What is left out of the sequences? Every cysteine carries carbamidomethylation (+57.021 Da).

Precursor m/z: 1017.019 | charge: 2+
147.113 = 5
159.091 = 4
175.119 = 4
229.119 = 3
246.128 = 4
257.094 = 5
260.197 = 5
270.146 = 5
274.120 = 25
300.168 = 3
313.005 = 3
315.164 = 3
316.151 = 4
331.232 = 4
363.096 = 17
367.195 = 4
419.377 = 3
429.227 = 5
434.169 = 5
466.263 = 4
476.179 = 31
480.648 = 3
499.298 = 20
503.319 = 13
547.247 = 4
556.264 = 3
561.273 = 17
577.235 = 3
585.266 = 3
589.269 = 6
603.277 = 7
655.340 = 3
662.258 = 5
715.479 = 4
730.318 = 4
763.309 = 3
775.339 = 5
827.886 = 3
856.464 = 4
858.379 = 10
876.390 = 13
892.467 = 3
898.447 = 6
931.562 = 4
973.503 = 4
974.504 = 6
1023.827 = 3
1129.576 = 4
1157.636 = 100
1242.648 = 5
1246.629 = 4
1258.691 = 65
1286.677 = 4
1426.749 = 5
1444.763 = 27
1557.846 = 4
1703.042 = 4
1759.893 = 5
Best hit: LCSDLWTPESELVTAALK (confidence 0.99)
Modified residues: only the fixed ones | Theoretical neutral mass: 2032.0187 Da | Matched intensity: 69% | Stretches of unproven order: L1-C2, S3-D4, P8-E9, S10-E11, L12-V13, T14-A15
Fragment matches:
1157.636 y11
1258.691 y12
476.179 b4
1444.763 y13
274.120 b2
363.096 CSD internal
876.390 b7
503.319 y5
858.379 b7-H2O
589.269 b5
147.113 y1
1759.893 y16
1426.749 y13-H2O
775.339 b6
260.197 y2
1557.846 y14
316.151 SDL internal
159.091 imm(W)
715.479 y7
246.128 a2
931.562 y9
331.232 y3
300.168 LW internal
229.119 DL internal

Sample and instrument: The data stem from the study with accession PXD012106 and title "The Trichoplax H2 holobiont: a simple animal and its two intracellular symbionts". The sample under study is from Trichoplax sp. H2. The digesting enzyme was trypsin. The measurements used Q Exactive as the mass spectrometer and HCD for fragmentation.